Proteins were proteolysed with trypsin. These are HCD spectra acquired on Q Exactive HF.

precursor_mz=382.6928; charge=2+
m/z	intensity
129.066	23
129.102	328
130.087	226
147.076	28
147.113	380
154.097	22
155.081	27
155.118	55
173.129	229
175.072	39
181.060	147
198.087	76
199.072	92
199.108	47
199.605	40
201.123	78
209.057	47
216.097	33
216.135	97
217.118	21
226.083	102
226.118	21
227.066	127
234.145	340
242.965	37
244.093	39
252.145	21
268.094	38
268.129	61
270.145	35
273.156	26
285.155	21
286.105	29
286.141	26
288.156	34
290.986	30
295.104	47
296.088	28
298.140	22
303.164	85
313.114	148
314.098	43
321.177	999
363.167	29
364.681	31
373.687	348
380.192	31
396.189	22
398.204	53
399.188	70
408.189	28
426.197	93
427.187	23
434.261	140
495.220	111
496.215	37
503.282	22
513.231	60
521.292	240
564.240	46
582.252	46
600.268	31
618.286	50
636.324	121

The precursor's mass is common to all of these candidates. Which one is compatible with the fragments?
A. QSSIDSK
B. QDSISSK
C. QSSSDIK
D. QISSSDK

Option B: QDSISSK. Matched b and y fragment ions: 4 for A, 7 for B, 3 for C and 2 for D.

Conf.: 0.99
Assignments: 321.18 [y3] | 147.11 [y1] | 373.69 [precursor-H2O++] | 234.15 [y2] | 129.10 [y1-H2O] | 521.29 [y5] | 173.13 [internal-SI-CO] | 130.09 [y1-NH3] | 313.11 [b3-H2O] | 434.26 [y4] | 227.07 [b2-NH3] | 636.32 [y6] | 226.08 [b2-H2O] | 216.14 [y2-H2O] | 426.20 [b4-H2O] | 303.16 [y3-H2O] | 201.12 [internal-SI] | 513.23 [b5-H2O] | 314.10 [b3-NH3] | 244.09 [b2] | 175.07 [internal-SS] | 270.15 [internal-SIS-H2O] | 288.16 [internal-SIS] | 216.10 [a2] | 600.27 [b6-H2O] | 147.08 [internal-SS-CO] | 503.28 [y5-H2O] | 217.12 [y2-NH3] | 252.15 [y5-H2O++]